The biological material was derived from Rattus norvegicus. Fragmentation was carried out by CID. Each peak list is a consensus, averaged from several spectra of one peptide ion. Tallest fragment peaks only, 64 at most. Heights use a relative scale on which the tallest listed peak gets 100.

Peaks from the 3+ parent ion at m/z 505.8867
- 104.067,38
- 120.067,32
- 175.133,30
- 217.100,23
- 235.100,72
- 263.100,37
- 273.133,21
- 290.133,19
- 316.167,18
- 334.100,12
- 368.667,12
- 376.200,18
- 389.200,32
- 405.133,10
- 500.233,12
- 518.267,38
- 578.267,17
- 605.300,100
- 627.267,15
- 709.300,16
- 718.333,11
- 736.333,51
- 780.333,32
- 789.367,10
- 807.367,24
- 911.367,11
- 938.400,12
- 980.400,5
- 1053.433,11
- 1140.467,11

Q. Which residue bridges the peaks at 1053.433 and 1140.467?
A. The match is serine (S): gap 87.034, residue mass 87.032.

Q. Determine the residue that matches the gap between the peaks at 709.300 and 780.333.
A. The peaks are 71.033 apart, matching alanine (A) with residue mass 71.037.

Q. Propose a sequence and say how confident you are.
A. DFLSDMAMSEVDR
Confidence: almost certain, 99%

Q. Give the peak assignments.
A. 605.30 y(5) | 235.10 a(2) | 736.33 y(6) | 518.27 y(4) | 263.10 b(2) | 780.33 b(7) | 389.20 y(3) | 807.37 y(7) | 376.20 b(3) | 578.27 b(5) | 709.30 b(6) | 627.27 y(11)++ | 500.23 y(4)-H2O | 368.67 y(6)++ | 938.40 y(8) | 1140.47 y(10) | 1053.43 y(9) | 718.33 y(6)-H2O | 911.37 b(8) | 789.37 y(7)-H2O | 980.40 b(9)-H2O

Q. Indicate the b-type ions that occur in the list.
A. b2, b3, b5, b6, b7 and b8.

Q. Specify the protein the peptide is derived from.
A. Ras/Rap GTPase-activating protein SynGAP (Syngap1, Q9QUH6), residues 463 to 475.

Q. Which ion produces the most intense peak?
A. The peak at m/z 605.300 is y(5): the last 5 residues (SEVDR), charge 1+.